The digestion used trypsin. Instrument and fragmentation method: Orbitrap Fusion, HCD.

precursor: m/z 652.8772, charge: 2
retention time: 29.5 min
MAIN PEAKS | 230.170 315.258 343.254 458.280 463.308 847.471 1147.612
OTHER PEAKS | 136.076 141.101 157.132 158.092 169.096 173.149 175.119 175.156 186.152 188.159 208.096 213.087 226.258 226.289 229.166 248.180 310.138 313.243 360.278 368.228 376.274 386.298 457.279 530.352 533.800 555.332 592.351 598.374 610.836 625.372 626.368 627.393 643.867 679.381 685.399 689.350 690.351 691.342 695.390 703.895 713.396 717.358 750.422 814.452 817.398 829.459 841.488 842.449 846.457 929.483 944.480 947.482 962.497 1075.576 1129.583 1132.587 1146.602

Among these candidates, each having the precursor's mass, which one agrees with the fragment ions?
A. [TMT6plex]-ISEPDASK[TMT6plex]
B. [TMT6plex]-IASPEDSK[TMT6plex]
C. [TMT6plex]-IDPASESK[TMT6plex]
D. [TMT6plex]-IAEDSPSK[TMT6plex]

Option C, [TMT6plex]-IDPASESK[TMT6plex].

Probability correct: 99%
Fragment assignments:
141.101: internal PA-CO
169.096: internal PA
213.087: internal DP
230.170: tag ion
315.258: a1
343.254: b1
376.274: y1
458.280: b2
463.308: y2
555.332: b3
592.351: y3
598.374: a4
626.368: b4
643.867: precursor-H2O(2+)
679.381: y4
695.390: b5-H2O
713.396: b5
750.422: y5
814.452: a6
829.459: y6-H2O
842.449: b6
847.471: y6
929.483: b7
944.480: y7-H2O
962.497: y7